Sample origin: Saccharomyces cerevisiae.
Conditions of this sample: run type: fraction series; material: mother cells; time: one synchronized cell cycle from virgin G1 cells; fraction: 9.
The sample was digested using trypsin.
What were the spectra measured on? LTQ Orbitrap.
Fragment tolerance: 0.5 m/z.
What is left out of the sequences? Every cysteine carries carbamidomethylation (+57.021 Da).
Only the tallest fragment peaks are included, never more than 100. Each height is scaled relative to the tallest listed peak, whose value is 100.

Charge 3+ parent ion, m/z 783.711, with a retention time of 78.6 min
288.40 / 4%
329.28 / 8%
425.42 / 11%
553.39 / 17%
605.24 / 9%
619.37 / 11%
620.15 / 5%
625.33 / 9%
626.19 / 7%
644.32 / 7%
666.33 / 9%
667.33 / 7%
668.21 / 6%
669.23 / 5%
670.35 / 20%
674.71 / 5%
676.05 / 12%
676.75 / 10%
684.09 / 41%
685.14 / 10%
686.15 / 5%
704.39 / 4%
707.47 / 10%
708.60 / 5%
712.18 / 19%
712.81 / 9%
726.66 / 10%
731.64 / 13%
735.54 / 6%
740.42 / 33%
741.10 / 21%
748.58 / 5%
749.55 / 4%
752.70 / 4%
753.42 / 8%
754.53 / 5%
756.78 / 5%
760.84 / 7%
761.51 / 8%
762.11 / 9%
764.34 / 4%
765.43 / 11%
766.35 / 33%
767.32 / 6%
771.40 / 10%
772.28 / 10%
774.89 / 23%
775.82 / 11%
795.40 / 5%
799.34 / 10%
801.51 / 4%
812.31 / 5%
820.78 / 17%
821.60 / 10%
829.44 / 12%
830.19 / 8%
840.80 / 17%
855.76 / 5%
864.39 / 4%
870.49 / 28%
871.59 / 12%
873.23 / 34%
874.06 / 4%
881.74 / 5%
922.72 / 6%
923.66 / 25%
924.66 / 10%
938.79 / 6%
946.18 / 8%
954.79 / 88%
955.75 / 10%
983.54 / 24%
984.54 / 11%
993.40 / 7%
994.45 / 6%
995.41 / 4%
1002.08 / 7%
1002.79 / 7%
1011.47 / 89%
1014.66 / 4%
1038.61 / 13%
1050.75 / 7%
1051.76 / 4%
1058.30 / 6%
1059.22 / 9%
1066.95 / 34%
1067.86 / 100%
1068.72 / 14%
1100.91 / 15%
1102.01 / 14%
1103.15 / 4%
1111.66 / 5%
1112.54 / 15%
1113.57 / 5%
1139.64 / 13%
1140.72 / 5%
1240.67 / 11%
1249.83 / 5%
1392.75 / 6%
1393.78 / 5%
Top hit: SQLLYSHSLAHELAEYCEAK (0.99)
Mods: only the fixed ones
Formula: C103H157N27O34S
Monoisotopic mass: 2348.1107 Da
Share of listed intensity explained: 50%
Bonds covered: 13 of 19
Precursor neutral mass: 2348.111 Da
Residues whose order the peaks leave open: S1-Q2, S8-A10, Y16-E18, A19-K20
Fragment annotation: b3 (329.28), y14 3+ (553.39), b11 2+ (619.37), y10 2+ (625.33), y5 (670.35), b12 2+ (684.09), b13-H2O 2+ (731.64), b13 2+ (740.42), y13 2+ (760.84), y6 (799.34), a7 (801.51), b7 or y14 2+ (829.44), b15 2+ (840.80), y7 (870.49), y7 M+1 (871.59), y15 2+ (873.23), y16 2+ (954.79), y8 (983.54), y8 M+1 (984.54), y17 2+ (1011.47), b18 2+ (1066.95), y18 2+ (1067.86), y9 (1112.54), y9 M+1 (1113.57)